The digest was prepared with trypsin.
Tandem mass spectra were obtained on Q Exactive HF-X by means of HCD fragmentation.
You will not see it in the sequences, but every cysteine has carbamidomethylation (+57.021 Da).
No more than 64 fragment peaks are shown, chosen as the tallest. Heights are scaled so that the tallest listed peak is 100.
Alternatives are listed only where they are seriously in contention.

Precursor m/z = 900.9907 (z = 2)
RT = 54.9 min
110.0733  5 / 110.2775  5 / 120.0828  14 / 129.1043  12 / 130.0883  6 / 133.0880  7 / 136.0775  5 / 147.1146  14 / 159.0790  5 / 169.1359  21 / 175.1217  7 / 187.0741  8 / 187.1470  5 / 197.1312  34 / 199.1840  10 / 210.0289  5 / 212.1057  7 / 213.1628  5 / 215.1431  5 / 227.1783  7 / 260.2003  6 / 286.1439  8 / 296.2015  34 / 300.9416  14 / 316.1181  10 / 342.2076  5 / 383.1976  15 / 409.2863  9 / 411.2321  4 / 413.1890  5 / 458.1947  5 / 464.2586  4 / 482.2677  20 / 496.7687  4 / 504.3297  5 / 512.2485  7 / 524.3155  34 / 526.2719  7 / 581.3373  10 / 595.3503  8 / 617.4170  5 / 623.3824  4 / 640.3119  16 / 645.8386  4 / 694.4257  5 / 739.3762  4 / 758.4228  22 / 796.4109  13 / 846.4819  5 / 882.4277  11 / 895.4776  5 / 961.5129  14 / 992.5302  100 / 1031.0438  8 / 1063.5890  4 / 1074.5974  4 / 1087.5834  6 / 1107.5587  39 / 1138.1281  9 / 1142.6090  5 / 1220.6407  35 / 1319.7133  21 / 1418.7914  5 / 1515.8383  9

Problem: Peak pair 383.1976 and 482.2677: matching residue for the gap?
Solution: Gap 99.0701: valine (V), residue mass 99.0684.

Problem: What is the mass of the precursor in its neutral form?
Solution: 1799.967 Da, i.e. (m/z − 1.00728) × 2.

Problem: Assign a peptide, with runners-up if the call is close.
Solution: ADVPVVLDPVGVGASSYR
Est. probability: 0.99

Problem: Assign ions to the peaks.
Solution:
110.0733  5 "unassigned" / 110.2775  5 "unassigned" / 120.0828  14 "unassigned" / 129.1043  12 "unassigned" / 130.0883  6 "unassigned" / 133.0880  7 "unassigned" / 136.0775  5 "immonium Y" / 147.1146  14 "unassigned" / 159.0790  5 "a2" / 169.1359  21 "int VP-CO" / 175.1217  7 "y1" / 187.0741  8 "b2" / 187.1470  5 "unassigned" / 197.1312  34 "int VP" / 199.1840  10 "unassigned" / 210.0289  5 "unassigned" / 212.1057  7 "unassigned" / 213.1628  5 "int VL" / 215.1431  5 "unassigned" / 227.1783  7 "unassigned" / 260.2003  6 "unassigned" / 286.1439  8 "b3" / 296.2015  34 "int VPV" / 300.9416  14 "unassigned" / 316.1181  10 "unassigned" / 342.2076  5 "unassigned" / 383.1976  15 "b4" / 409.2863  9 "int PVVL" / 411.2321  4 "int DVPV" / 413.1890  5 "unassigned" / 458.1947  5 "unassigned" / 464.2586  4 "b5-H2O" / 482.2677  20 "b5" / 496.7687  4 "y10++" / 504.3297  5 "unassigned" / 512.2485  7 "y4" / 524.3155  34 "int PVVLD" / 526.2719  7 "unassigned" / 581.3373  10 "b6" / 595.3503  8 "unassigned" / 617.4170  5 "unassigned" / 623.3824  4 "unassigned" / 640.3119  16 "y6" / 645.8386  4 "unassigned" / 694.4257  5 "b7" / 739.3762  4 "unassigned" / 758.4228  22 "y15++" / 796.4109  13 "y8" / 846.4819  5 "unassigned" / 882.4277  11 "unassigned" / 895.4776  5 "y9" / 961.5129  14 "unassigned" / 992.5302  100 "y10" / 1031.0438  8 "unassigned" / 1063.5890  4 "unassigned" / 1074.5974  4 "unassigned" / 1087.5834  6 "unassigned" / 1107.5587  39 "y11" / 1138.1281  9 "unassigned" / 1142.6090  5 "unassigned" / 1220.6407  35 "y12" / 1319.7133  21 "y13" / 1418.7914  5 "y14" / 1515.8383  9 "y15"

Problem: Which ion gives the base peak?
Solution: The ion observed at m/z 992.5302 is y10. It represents the last 10 residues (PVGVGASSYR), charge 1+.

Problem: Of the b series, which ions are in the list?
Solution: b2, b3, b4, b5, b6 and b7.

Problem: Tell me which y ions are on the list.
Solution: y1, y4, y6, y8, y9, y10, y11, y12, y13, y14 and y15.